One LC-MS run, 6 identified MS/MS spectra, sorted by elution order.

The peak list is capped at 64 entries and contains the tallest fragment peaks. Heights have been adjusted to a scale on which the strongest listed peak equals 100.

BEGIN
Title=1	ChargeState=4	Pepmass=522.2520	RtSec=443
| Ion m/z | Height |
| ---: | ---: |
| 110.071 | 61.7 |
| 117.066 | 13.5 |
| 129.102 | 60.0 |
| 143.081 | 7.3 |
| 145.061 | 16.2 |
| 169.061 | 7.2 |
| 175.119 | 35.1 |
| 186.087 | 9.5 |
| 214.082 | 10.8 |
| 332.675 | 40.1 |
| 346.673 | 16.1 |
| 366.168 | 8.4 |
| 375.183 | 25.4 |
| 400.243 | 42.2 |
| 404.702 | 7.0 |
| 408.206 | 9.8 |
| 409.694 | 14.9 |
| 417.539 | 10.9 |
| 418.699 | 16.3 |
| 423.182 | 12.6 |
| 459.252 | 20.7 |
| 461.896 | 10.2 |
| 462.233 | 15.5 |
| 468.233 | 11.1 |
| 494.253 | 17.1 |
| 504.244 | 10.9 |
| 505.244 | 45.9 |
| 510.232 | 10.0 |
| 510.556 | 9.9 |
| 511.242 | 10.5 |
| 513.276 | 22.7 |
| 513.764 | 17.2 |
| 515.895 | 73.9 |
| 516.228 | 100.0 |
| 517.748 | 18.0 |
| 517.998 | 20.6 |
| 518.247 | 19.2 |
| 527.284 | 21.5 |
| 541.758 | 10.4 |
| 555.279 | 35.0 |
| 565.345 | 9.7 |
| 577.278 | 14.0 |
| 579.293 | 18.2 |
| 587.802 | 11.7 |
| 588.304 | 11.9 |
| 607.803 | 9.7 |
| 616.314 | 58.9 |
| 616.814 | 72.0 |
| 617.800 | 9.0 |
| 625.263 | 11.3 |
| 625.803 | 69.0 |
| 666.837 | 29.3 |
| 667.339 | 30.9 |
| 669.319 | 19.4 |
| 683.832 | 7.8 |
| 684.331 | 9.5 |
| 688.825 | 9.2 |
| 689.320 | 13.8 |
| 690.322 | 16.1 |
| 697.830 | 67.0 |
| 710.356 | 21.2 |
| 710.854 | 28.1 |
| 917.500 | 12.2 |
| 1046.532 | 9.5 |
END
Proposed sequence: RHNFHGSPAAHGSMMHRR - 0.90
Precursor mass error: +1.5 ppm; Bond coverage: 8 of 17; Measured neutral mass: 2084.979 Da
Peak assignments:
625.803  y11++
697.830  y13++
110.071  imm H
175.119  y1+
555.279  b4+
375.183  b6++
527.284  a4+
517.998  parent-NH3++++
669.319  y12++
518.247  parent-NH3++++ isotope
517.748  parent-H2O++++
418.699  b7++
346.673  b5++
409.694  b7-H2O++
577.278  y10++
689.320  y13-NH3++
417.539  y11+++
511.242  y14+++
541.758  y9++
408.206  b3+
688.825  y13-H2O++

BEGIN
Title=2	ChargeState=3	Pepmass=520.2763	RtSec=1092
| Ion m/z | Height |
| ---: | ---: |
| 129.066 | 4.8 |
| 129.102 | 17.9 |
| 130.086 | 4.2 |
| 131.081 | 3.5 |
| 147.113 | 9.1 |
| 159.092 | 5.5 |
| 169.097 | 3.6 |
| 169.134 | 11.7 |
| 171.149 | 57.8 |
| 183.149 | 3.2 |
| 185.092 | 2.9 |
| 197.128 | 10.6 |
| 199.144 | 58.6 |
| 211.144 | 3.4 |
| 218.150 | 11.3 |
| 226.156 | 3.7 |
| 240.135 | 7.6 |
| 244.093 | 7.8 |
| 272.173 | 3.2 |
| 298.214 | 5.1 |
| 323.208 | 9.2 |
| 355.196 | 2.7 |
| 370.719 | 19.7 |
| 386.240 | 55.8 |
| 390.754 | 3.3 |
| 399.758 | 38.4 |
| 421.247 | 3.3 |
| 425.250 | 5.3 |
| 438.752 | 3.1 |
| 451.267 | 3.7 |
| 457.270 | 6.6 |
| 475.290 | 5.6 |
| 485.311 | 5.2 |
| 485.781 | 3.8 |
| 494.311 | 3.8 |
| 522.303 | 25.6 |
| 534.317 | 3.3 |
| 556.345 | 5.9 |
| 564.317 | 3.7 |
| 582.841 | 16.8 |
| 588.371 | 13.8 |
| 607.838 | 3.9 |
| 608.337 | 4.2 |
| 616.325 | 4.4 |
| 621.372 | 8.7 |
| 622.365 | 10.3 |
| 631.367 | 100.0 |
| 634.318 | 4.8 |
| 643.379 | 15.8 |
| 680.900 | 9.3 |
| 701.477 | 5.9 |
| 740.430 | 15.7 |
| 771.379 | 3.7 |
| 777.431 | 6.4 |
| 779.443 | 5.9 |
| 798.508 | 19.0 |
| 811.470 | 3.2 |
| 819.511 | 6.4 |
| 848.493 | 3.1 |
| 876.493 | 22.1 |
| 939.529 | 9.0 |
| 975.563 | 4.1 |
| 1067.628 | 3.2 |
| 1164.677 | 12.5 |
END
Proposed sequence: GTWSHQAALKQFGK - 0.90
Precursor mass error: +1.2 ppm; Bond coverage: 4 of 13; Measured neutral mass: 1557.807 Da
Peak assignments:
129.102  y1-H2O+
147.113  y1+
240.135  y4++
159.092  imm W
130.086  y1-NH3+
608.337  y11++ isotope
607.838  y11++
564.317  y10++
131.081  a2+
Probably mixed in: VVVPPKGAAPSAVPAAK, charge 3, m/z 520.32; its peaks: b2+ 199.144, y2+ 218.150, b3+ 298.214, y4+ 386.240, y5+ 485.311, y6+ 556.345, y7+ 643.379, y8+ 740.430, y9+ 811.470, b9+ 819.511, y11+ 939.529, y13+ 1164.677

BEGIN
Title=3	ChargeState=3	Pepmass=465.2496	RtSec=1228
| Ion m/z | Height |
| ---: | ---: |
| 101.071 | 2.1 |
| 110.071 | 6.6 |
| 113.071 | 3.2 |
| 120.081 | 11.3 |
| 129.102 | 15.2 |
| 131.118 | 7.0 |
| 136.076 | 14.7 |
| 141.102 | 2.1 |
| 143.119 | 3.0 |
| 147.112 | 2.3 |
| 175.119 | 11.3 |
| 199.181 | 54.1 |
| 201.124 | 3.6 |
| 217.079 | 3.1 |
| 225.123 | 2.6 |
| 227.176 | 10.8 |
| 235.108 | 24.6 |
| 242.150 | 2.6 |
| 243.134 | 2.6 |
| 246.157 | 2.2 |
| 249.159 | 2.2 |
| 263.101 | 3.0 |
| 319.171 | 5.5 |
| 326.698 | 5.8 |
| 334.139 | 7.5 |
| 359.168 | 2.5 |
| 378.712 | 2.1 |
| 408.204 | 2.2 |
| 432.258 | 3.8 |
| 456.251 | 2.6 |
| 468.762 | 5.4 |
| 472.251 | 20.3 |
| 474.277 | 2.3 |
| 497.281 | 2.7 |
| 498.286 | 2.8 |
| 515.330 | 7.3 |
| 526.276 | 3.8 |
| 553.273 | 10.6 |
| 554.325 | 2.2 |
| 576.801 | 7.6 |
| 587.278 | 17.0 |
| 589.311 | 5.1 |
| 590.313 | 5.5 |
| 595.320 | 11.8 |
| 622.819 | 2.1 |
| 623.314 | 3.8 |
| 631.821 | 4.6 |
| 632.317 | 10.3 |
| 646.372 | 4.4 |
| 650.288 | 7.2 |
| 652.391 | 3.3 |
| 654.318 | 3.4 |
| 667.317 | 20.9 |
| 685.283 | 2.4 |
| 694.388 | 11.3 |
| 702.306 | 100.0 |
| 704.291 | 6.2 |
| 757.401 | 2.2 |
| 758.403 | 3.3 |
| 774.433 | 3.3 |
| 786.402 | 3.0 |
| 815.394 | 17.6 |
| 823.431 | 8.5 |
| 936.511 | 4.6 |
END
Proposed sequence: LQTDLEVYKER - 0.99
Precursor mass error: +1.5 ppm; Bond coverage: 8 of 10; Measured neutral mass: 1392.727 Da
Peak assignments:
136.076  imm Y
595.320  y4+
694.388  y5+
175.119  y1+
632.317  y10-NH3++
823.431  y6+
576.801  y9++
468.762  y7++
936.511  y7+
631.821  y10-H2O++
526.276  y8++
432.258  y3+
225.123  b2-NH3+
242.150  b2+
101.071  imm Q

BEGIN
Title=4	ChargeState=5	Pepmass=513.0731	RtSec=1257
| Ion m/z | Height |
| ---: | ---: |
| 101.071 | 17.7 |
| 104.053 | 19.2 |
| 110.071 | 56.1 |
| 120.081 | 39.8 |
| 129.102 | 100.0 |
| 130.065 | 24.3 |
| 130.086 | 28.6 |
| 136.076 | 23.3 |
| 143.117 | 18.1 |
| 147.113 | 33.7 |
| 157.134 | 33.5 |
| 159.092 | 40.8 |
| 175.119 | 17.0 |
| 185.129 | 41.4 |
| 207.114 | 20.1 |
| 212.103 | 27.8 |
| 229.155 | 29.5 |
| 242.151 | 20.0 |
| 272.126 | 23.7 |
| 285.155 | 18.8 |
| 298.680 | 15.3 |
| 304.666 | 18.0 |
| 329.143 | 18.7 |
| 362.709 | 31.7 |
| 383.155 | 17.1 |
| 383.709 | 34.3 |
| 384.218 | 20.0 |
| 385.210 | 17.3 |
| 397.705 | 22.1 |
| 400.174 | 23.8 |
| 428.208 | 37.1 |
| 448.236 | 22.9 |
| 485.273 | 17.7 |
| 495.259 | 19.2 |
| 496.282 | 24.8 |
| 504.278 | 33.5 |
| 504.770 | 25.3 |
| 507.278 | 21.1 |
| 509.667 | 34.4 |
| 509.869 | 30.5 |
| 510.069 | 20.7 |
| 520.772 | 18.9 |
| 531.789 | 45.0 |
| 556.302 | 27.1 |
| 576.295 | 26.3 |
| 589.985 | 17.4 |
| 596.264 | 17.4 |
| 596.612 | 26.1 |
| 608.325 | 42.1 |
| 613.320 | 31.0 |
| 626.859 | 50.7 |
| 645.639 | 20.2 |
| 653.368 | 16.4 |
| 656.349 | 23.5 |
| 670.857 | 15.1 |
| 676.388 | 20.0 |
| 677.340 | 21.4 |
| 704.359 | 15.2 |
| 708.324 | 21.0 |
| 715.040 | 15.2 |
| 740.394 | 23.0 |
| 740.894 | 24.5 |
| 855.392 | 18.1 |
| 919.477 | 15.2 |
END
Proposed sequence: HRVTNWTLLRDQTTDAGHQALK - 0.90
Precursor mass error: +1.3 ppm; Bond coverage: 8 of 21; Measured neutral mass: 2560.329 Da
Peak assignments:
129.102  y1-H2O+
110.071  imm H
608.325  b5+
159.092  imm W
509.667  parent-NH3^5
147.113  y1+
362.709  y7++
613.320  b15+++
509.869  parent-NH3^5 isotope
130.086  y1-NH3+
556.302  y15+++
576.295  y11-H2O++
504.770  b8++
448.236  b7++
397.705  b6++
510.069  parent-NH3^5 2nd isotope
304.666  b5++
101.071  imm Q
589.985  y16+++
653.368  y6+
298.680  y5++
919.477  b15++

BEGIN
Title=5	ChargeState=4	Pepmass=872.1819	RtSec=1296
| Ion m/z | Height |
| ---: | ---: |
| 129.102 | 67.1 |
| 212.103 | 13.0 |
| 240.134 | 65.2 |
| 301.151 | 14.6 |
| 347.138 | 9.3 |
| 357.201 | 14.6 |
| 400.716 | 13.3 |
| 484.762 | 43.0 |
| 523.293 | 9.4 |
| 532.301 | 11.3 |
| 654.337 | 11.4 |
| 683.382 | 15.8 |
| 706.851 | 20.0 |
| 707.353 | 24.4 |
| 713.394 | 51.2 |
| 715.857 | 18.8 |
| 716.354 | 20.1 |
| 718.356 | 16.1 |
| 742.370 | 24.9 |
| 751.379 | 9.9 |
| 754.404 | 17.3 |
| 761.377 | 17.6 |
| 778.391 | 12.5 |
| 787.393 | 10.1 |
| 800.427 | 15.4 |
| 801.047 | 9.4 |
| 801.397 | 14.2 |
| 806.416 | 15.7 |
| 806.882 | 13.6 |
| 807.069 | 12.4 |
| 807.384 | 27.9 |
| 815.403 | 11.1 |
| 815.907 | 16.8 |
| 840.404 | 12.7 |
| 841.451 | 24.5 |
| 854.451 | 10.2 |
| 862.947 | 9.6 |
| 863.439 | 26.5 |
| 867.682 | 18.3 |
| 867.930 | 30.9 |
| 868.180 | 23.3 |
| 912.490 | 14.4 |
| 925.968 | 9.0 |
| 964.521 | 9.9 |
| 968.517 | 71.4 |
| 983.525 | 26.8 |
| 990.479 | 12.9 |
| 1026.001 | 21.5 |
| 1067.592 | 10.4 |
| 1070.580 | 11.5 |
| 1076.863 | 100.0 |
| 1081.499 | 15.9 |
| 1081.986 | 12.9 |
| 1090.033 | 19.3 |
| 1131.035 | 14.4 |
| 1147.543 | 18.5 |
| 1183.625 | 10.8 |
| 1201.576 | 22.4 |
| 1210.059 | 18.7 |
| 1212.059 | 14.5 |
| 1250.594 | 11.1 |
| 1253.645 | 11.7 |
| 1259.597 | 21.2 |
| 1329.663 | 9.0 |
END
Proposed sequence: EKPERPAGVVEDGAAEETVHMADVPASPSEKPR - 0.90
Precursor mass error: +2.6 ppm; Bond coverage: 14 of 32; Measured neutral mass: 3484.698 Da
Peak assignments:
1076.863  y31+++
968.517  y9+
240.134  b2-H2O+
713.394  y6+
484.762  y9++
867.930  parent-NH3++++
868.180  parent-NH3++++ isotope
1026.001  y19++
1259.597  b24++
1090.033  y21++
1210.059  b23++
1147.543  y22++
867.682  parent-H2O++++
761.377  y14++
718.356  b14++
1081.499  y21-NH3++
800.427  y7+
357.201  y6++
1212.059  y23++
400.716  y7++
990.479  y18++
1253.645  y12+
654.337  b12++
532.301  b10++
1250.594  b24-H2O++
1067.592  y10+
854.451  y8-NH3+
964.521  b9+
523.293  b10-H2O++
925.968  y17++

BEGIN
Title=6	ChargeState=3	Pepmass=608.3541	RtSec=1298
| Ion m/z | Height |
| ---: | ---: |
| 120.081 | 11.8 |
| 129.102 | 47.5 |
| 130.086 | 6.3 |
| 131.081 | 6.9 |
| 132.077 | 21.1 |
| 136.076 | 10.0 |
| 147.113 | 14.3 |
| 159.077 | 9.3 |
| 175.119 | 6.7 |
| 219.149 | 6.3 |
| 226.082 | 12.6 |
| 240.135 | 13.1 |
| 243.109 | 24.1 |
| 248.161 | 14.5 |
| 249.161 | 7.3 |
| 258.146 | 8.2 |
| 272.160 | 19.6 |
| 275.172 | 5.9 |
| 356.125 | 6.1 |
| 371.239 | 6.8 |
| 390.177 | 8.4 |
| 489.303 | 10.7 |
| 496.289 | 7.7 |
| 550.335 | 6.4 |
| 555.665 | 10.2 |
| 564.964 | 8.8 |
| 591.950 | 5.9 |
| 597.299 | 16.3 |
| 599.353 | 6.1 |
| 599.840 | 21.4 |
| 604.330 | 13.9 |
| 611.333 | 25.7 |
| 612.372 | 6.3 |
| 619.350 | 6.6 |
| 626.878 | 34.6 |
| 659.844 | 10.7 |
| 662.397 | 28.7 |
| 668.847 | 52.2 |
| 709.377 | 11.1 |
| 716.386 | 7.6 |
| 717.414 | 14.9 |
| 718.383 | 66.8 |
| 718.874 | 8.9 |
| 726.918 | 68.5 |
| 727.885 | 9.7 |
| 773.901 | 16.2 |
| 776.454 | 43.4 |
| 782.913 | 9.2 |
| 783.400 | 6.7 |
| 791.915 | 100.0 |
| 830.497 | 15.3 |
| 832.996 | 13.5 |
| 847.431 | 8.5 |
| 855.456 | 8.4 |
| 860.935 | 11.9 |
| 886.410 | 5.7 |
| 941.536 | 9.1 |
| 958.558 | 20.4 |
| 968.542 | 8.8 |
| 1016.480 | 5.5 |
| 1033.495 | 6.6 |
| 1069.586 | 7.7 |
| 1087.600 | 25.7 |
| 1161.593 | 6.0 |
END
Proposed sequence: SALVEAPLKGGQLVRER - 0.90
Precursor mass error: -1.1 ppm; Bond coverage: 6 of 16; Measured neutral mass: 1822.040 Da
Peak assignments:
726.918  y13++
776.454  y14++
626.878  y11++
662.397  y12++
243.109  int GGQ
272.160  b3+
832.996  y15++
555.665  y15+++
159.077  b2+
131.081  a2+
175.119  y1+

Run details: Organism(s): Akkermansia muciniphila ATCC BAA-835. Sample details: strain: MucT (ATCC BAA-835); material: cells; medium: basal medium; treatment: vehicle control; time: 21 h. Digestion: trypsin. MS instrument: Orbitrap Exploris 480 | fragmentation: HCD.